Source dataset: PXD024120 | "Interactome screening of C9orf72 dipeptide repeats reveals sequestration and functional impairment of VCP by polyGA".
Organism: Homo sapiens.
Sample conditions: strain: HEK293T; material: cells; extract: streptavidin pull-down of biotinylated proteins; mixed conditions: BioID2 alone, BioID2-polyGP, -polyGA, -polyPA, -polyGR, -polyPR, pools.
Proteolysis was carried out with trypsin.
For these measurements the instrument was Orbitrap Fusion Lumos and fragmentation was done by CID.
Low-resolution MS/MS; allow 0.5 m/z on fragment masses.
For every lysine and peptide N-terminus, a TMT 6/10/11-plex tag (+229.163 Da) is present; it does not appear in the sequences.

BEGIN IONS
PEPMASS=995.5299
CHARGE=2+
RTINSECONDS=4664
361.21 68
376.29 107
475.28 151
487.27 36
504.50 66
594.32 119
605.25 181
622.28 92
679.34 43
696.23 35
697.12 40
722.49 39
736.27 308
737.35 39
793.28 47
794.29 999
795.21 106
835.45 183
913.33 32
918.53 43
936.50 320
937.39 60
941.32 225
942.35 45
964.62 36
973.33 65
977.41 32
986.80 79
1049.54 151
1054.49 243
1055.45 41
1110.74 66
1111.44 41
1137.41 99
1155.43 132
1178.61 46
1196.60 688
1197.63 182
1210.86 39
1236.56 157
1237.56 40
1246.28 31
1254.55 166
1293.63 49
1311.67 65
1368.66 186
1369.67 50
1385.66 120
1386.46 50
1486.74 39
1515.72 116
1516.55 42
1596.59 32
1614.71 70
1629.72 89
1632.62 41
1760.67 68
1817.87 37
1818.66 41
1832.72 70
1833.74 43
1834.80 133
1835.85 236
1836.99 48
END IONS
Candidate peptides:
  MNFGDFLTVMTQK [99%]
Modifications: only the fixed ones | Monoisotopic mass: 1989.0469 Da | Intensity explained: 81% | Cleavages seen: 12 of 12 | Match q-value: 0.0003 | Residues whose order the peaks leave open: none
Interpreted peaks: y1 +K = 376.29; y4 +MTQ = 736.27; y5 +V = 835.45; y6 +T = 936.50; y7 +L = 1049.54; y8 +F = 1196.60; y9 +D = 1311.67; y10 +G = 1368.66; y11 +F = 1515.72; y12 +N = 1629.72; b1 +M = 361.21; b2 +N = 475.28; b3 +F = 622.28; b4 +G = 679.34; b5 +D = 794.29; b6 +F = 941.32; b7 +L = 1054.49; b8 +T = 1155.43; b9 +V = 1254.55; b10 +M = 1385.66; b11 +T = 1486.74; b12 +Q = 1614.71; y2-17 = 487.27; y6-18 = 918.53; y8-18 = 1178.61; y9-18 = 1293.63; b8-18 = 1137.41; b9-18 = 1236.56; b12-18 = 1596.59; a3 = 594.32; a6 = 913.33; b3-17 or y3 = 605.25; y4+i = 737.35; b5+i = 795.21; y6+i = 937.39; b6+i = 942.35; b7+i = 1055.45; y8+i = 1197.63; y10+i = 1369.67; y11+i = 1516.55